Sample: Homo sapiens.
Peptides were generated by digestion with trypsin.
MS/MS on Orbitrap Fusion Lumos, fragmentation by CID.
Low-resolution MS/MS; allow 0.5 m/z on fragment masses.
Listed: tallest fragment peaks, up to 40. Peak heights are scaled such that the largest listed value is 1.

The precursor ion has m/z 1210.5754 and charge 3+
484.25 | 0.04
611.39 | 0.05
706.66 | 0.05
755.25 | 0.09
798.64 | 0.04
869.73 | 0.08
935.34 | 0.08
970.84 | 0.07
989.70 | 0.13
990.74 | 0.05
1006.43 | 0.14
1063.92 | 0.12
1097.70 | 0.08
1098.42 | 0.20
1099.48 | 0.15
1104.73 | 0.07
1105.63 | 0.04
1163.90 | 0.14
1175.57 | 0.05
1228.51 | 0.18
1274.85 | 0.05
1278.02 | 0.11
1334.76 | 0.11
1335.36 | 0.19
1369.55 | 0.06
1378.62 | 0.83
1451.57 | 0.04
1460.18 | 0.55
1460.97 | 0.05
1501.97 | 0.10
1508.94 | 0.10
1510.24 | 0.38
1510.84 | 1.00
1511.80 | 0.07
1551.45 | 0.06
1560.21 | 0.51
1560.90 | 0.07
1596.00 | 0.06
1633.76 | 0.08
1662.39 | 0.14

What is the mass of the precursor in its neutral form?
Neutral mass = 3 × (m/z − 1.00728) = 3628.704 Da.

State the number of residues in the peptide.
Number of residues: 32.

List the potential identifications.
#1 C[+57.0215]FGFVTYSNVEEADAAMAASPHAVDGNTVELK[+229.1629] (prob. 99%)

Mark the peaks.
1378.62 is y25^2, 1460.18 is y26^2, 1560.21 is y28^2, 1510.24 is y27^2, 1228.51 is y22^2, 1163.90 is y21^2, 1006.43 is y18^2, 989.70 is y7, 1063.92 is y19^2, 1278.02 is y23^2, 1334.76 is y24^2, 1508.94 is y12, 755.25 is y12^2, 1633.76 is y29^2, 869.73 is y15^2, 935.34 is y16^2, 970.84 is y17^2, 1104.73 is y8, 1596.00 is y13, 990.74 is y7 iso1, 611.39 is b5, 706.66 is y11^2, 1175.57 is b10, 1274.85 is y10, 798.64 is y13^2, 1105.63 is y8 iso1, 484.25 is a4

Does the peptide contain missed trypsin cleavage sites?
No missed sites.